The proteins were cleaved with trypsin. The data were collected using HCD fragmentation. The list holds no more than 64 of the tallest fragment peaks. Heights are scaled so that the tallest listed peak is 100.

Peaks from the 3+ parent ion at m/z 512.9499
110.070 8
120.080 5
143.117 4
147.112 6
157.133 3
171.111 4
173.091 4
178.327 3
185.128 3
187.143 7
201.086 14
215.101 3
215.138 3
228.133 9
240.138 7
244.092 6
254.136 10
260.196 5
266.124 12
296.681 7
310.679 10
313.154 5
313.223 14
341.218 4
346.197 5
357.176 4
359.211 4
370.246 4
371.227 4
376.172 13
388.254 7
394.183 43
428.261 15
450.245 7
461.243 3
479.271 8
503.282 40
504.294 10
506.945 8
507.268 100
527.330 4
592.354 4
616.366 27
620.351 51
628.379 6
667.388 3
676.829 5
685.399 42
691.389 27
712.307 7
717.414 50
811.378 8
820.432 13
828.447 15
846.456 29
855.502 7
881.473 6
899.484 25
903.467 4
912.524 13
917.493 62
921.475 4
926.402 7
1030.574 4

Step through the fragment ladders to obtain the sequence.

The precursor is at m/z 512.9499, its charge is 3+, and its neutral mass is 1535.828 Da.

Reading the y ions from the C-terminus, with water plus a proton (19.018) as the start:
y1 147.112: +128.094 = K
y2 260.196: +113.084 = L/I
y3 388.254: +128.058 = Q
y4 503.282: +115.028 = D
y5 616.366: +113.084 = L/I
y6 717.414: +101.048 = T
y7 846.456: +129.042 = E
y8 917.493: +71.037 = A
y9 1030.574: +113.081 = L/I
The gap from the last y ion to the whole peptide (MH+) is 506.26, which corresponds to an open gap

The b-ion series, read from the N-terminus, with a start of 1.007 (one proton):
b2 266.124: +265.117 = a gap (could be H + Q, in either order)
b3 394.183: +128.059 = Q
b4 507.268: +113.085 = L/I
b5 620.351: +113.083 = L/I
b6 691.389: +71.038 = A
b7 820.432: +129.043 = E
b8 921.475: +101.043 = T

The steps fix [gap 265.117]QLLAETLDQLK, where a mass stands for residues that they leave open. Mass does not tell L from I, so L stands for either.

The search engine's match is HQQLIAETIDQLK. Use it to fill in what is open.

265.117 Da is HQ, whose residues add up to 265.117.
Total: 1535.831 Da calculated, 1535.828 Da from the precursor.

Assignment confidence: 0.99
Peak labels:
Imm-H	110.070
y1	147.112
internal IA-CO	157.133
internal AE-CO	173.091
internal IA	185.128
internal TI-CO	187.143
internal AE	201.086
internal TI	215.138
internal DQ	244.092
b4 2+	254.136
y2	260.196
b2	266.124
b5 2+	310.679
b6 2+	346.197
internal IDQ	357.176
y6 2+	359.211
y3-H2O	370.246
y3-NH3	371.227
b3-H2O	376.172
y3	388.254
b3	394.183
y8-H2O 2+	450.245
b8 2+	461.243
a4	479.271
y4	503.282
parent-H2O 3+	506.945
b4	507.268
a5	592.354
y5	616.366
b5	620.351
b6	691.389
y6	717.414
b7	820.432
y7-H2O	828.447
y7	846.456
y8-H2O	899.484
b8-H2O	903.467
y8	917.493
b8	921.475
y9	1030.574